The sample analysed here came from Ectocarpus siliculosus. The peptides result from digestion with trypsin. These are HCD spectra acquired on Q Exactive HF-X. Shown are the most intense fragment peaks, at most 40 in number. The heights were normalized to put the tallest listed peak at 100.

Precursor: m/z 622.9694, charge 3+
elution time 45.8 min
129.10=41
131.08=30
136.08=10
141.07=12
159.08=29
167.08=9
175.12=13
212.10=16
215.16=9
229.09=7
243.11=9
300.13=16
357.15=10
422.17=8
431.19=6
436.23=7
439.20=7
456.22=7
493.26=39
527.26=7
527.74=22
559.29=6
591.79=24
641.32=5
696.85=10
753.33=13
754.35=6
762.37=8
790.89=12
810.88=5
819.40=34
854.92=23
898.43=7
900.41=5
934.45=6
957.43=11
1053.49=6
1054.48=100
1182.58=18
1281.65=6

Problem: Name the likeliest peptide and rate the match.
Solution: {"ASAGGNQVKPGFQ(+0.98)MGGGFR": "95%"}

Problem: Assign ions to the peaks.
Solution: 1054.48: y(10), 493.26: y(5), 819.40: y(16)++, 131.08: a(2), 159.08: b(2), 591.79: y(11)++, 854.92: y(17)++, 527.74: y(10)++, 1182.58: y(11), 212.10: b(3)-H2O, 300.13: internal GNQ, 175.12: y(1), 753.33: y(7), 141.07: b(2)-H2O, 790.89: y(15)++, 957.43: y(9), 357.15: internal GGNQ, 696.85: y(13)-NH3++, 243.11: internal NQ, 762.37: y(14)++, 898.43: y(18)++, 436.23: y(4), 229.09: internal GGN, 1281.65: y(12), 431.19: internal PGFQ(+0.98), 810.88: y(16)-NH3++, 900.41: y(8), 641.32: y(12)++

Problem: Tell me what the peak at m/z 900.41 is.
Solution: Peak at m/z 900.41, assigned y(8): the last 8 residues (FQMGGGFR), charge 1+.

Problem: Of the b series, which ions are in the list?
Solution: b2.

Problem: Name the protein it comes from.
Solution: Manganese stabilising protein (PsbO, D8LG03), residues 205 to 223.